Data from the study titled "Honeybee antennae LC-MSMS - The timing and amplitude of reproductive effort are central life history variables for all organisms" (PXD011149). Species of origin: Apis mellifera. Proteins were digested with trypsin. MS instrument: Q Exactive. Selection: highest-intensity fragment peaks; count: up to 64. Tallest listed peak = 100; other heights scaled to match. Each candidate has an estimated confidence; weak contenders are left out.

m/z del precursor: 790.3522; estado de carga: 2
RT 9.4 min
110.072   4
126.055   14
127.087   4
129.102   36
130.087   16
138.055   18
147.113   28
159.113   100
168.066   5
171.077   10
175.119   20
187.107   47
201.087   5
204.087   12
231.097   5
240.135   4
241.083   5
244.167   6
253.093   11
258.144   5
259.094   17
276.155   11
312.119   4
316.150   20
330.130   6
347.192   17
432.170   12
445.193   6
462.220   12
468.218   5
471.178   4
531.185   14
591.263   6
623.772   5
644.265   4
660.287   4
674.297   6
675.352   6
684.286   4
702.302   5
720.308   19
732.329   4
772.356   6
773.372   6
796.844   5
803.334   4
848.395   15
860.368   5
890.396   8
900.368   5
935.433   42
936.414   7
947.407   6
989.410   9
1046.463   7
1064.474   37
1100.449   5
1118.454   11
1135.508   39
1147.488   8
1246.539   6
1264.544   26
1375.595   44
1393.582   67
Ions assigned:
  129.102 y_1-H2O
  130.087 y_1-NH3
  147.113 y_1
  159.113 a_2
  187.107 b_2
  201.087 internal-EA
  231.097 internal-EE-CO
  241.083 internal-EE-H2O
  258.144 y_2-H2O
  259.094 internal-EE
  276.155 y_2
  312.119 internal-EEA-H2O
  316.150 b_3
  330.130 internal-EEA
  347.192 y_3
  445.193 b_4
  462.220 y_4
  468.218 y_8 2+
  591.263 y_5
  623.772 y_11-H2O 2+
  644.265 b_12-NH3 2+
  720.308 y_6
  848.395 y_7
  935.433 y_8
  1046.463 y_9-H2O
  1064.474 y_9
  1135.508 y_10
  1246.539 y_11-H2O
  1264.544 y_11
  1375.595 y_12-H2O
Leading candidate: SVEEAESKEEDAEK 0.99
Modified residues: none
Formula: C63H102N16O31
Calculated monoisotopic mass: 1578.6897 Da
Cleavages seen: 12 of 13
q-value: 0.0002
Protein: Sarcalumenin isoform X1 (LOC100576703, A0A7M7L6D1)
Residues: 368-381
Residues the ladder does not order: S1-V2